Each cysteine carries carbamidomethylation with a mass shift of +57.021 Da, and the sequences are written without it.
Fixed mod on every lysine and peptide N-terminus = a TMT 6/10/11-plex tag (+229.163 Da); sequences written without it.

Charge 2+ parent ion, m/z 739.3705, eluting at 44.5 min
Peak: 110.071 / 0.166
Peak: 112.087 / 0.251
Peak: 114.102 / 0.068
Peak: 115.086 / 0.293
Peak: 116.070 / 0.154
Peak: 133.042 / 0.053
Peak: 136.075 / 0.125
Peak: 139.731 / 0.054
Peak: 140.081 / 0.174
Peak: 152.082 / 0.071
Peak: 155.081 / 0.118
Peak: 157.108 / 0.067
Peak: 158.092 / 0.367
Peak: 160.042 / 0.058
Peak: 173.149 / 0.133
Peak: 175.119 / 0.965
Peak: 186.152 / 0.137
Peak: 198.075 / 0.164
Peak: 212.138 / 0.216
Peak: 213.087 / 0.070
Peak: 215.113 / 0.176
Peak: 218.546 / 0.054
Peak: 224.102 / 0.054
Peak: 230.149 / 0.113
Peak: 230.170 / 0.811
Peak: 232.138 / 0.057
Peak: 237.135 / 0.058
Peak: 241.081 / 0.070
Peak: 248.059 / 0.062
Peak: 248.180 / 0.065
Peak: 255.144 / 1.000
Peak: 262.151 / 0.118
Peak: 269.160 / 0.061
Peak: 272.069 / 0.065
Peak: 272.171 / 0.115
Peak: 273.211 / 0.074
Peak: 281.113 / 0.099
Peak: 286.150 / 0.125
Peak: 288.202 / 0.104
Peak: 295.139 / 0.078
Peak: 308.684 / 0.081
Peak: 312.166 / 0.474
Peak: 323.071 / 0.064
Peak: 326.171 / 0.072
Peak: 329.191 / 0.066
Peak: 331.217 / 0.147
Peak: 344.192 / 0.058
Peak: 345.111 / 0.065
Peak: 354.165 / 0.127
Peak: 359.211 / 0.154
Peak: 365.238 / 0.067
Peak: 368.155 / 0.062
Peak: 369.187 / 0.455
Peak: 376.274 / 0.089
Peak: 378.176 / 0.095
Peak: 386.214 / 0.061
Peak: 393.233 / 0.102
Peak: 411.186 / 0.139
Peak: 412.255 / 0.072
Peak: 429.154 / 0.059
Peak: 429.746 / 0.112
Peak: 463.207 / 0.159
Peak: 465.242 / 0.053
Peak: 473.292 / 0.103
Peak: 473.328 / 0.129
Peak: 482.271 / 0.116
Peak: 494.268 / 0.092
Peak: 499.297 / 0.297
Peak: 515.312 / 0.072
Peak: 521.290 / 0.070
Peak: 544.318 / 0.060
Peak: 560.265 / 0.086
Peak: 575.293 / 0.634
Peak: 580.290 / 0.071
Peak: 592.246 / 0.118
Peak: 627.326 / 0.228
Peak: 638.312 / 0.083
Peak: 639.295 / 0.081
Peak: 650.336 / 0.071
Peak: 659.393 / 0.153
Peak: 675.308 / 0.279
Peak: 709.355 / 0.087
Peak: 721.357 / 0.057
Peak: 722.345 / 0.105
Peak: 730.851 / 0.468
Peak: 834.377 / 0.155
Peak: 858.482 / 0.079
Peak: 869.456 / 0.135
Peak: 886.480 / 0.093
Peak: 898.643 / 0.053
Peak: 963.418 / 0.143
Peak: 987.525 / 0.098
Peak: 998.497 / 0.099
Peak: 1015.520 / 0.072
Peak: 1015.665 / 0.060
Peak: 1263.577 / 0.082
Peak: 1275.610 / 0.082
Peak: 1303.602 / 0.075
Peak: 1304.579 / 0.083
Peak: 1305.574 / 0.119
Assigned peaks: y1 +R at 175.12; y3 +CQ at 463.21; y4 +E at 592.25; y6 +LE at 834.38; y7 +E at 963.42; y8^2+ +R at 560.27; b1 +E at 359.21; b2 +R at 515.31; b5 +ELE at 886.48; b6 +E at 1015.52; b8 +CQ at 1303.60; y1-H2O at 157.11; y1-NH3 at 158.09; y2-NH3 at 286.15; b3-NH3 at 627.33; b5-NH3 at 869.46; b6-NH3 at 998.50; a1 at 331.22; a5 at 858.48; a6 at 987.53; a8 at 1275.61; p-NH3^2+ at 730.85; Imm-R-NH3 at 112.09; Imm-C(cam) at 133.04; tag ion at 230.17
Match: ERELEECQR
Estimated probability: 95%
PTMs: only the fixed ones | Chemical formula: C56[13C]4H101N18[15N]O22S | Calculated monoisotopic mass: 1476.7194 Da | Error: +4.8 ppm | Backbone bonds with an ion: 6 of 8 | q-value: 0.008 | Source protein: E3 ubiquitin-protein ligase CHIP (STUB1, Q9UNE7) | Organism: Homo sapiens | Precursor neutral mass: 1476.726 Da

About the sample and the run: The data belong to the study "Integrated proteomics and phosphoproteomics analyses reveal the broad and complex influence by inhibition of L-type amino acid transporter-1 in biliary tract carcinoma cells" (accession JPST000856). Organism of origin: Homo sapiens. Sample details: strain: KKU-055; material: biliary tract cancer cells; extract: whole proteome. Protein digestion was performed with trypsin. Acquisition instrument: Q Exactive.